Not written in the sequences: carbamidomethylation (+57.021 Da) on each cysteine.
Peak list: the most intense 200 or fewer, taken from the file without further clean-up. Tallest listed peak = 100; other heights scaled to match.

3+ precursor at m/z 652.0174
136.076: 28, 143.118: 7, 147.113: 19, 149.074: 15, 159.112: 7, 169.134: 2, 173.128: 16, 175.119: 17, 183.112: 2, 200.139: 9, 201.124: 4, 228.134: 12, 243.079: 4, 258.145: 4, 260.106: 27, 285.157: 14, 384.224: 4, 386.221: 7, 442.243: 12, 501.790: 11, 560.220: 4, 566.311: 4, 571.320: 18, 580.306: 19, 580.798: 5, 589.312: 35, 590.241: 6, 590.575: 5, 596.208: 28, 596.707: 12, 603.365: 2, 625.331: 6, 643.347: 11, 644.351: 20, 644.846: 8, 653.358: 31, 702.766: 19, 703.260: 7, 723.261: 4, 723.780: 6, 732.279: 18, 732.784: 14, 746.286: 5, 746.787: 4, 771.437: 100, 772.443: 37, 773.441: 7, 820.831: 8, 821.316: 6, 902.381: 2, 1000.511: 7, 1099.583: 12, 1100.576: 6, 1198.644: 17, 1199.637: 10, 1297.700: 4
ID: MQLGVQVVVNDPRELEK
Conf.: strong
Molecular formula: C84H144N24O27S | Monoisotopic mass: 1953.0353 Da | Precursor mass error: -2.5 ppm | Cleavages seen: 7 of 16 | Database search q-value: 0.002 | Observed mass: 1953.030 Da | Order taken from the database: M1-Q2, L3-Q6, N10-D11, P12-E16
Ions assigned:
m/z 771.437: y6
m/z 772.443: y6 isotope
m/z 260.106: b2
m/z 147.113: y1
m/z 1198.644: y10
m/z 285.157: GVQ internal
m/z 1099.583: y9
m/z 1199.637: y10 isotope
m/z 386.221: y6++
m/z 1000.511: y8
m/z 773.441: y6 2nd isotope
m/z 625.331: PRELE internal
m/z 384.224: GVQV internal
m/z 243.079: b2-NH3
m/z 1297.700: y11
m/z 258.145: y2-H2O

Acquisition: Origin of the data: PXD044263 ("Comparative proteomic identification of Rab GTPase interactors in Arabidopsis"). The sample originates from Arabidopsis thaliana. Sample details: strain: Col-0; material: roots; treatment: naphthyl acetic acid; dose: 5 µM; time: 3 days after treatment (17 days growth); medium: 0.3x Murashige and Skoog, 1% sucrose, liquid; extract: anti-GFP co-immunoprecipitation of crosslinked microsomes. Digestion of the proteins employed trypsin. Data were collected on Q Exactive.